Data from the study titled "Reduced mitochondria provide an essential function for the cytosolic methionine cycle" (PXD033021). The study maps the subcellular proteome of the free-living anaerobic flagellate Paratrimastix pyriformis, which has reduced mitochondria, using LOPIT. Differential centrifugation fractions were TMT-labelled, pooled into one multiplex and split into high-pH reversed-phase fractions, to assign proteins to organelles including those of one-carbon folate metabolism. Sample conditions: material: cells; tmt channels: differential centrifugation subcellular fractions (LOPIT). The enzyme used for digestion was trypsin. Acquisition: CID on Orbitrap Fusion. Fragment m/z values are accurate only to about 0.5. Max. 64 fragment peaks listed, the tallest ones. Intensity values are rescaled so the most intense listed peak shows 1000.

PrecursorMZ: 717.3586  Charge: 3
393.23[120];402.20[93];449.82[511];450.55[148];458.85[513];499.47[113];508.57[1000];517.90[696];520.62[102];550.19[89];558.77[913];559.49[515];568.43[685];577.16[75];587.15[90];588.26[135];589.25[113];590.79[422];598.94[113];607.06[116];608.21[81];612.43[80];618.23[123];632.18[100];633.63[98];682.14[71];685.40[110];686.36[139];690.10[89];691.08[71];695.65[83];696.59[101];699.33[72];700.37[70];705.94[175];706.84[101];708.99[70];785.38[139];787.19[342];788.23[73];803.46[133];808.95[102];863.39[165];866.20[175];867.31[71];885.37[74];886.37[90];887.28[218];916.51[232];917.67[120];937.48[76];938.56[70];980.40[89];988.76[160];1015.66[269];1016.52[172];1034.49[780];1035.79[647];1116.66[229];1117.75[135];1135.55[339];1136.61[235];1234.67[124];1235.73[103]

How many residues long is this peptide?
Residue count: 17.

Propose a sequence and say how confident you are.
[+229.1629]-LAC[+57.0215]QTLVTPAC[+57.0215]DGMEVR (0.99)

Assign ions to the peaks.
937.48 is y8 | 1034.49 is y9 +P | 517.90 is y9++ | 1135.55 is y10 +T | 568.43 is y10++ | 1234.67 is y11 +V | 618.23 is y11++ | 803.46 is b5 | 916.51 is b6 +L | 458.85 is b6++ | 1015.66 is b7 +V | 1116.66 is b8 +T | 558.77 is b8++ | 808.95 is b13++ | 988.76 is b16++ +MEV | 685.40 is b4-NH3 | 785.38 is b5-H2O | 917.67 is b6 iso1 | 1016.52 is b7 iso1 | 1117.75 is b8 iso1 | 1136.61 is y10 iso1 | 1235.73 is y11 iso1